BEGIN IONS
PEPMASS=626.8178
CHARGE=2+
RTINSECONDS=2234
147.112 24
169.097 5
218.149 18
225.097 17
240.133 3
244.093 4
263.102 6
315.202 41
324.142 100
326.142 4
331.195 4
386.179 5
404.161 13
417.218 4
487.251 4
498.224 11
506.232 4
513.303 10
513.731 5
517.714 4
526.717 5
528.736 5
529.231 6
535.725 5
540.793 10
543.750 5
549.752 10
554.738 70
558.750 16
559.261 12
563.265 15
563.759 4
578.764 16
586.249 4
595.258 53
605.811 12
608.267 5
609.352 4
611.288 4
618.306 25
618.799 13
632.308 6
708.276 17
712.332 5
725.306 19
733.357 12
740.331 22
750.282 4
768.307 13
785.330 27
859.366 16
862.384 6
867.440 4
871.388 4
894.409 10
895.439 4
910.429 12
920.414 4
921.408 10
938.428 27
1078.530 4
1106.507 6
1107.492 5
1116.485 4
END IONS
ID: (carb)-EGRPQEPTPAK
Estimated confidence: 65%
Observed mass: 1251.621 Da
Peaks accounted for: [(147.112, "y1"), (218.149, "y2"), (315.202, "y3"), (386.179, "b3"), (513.303, "y5"), (540.793, "y10++"), (611.288, "b5"), (618.306, "p-NH3++"), (712.332, "a6"), (740.331, "b6"), (920.414, "b8-H2O"), (921.408, "b8-NH3"), (938.428, "b8"), (1078.530, "a10"), (1106.507, "b10")]

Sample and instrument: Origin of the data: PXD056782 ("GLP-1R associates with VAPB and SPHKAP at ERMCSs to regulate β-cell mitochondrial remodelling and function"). Sample species: Rattus norvegicus. Protease for the digest: trypsin. Instrument: Q Exactive (fragmentation by HCD).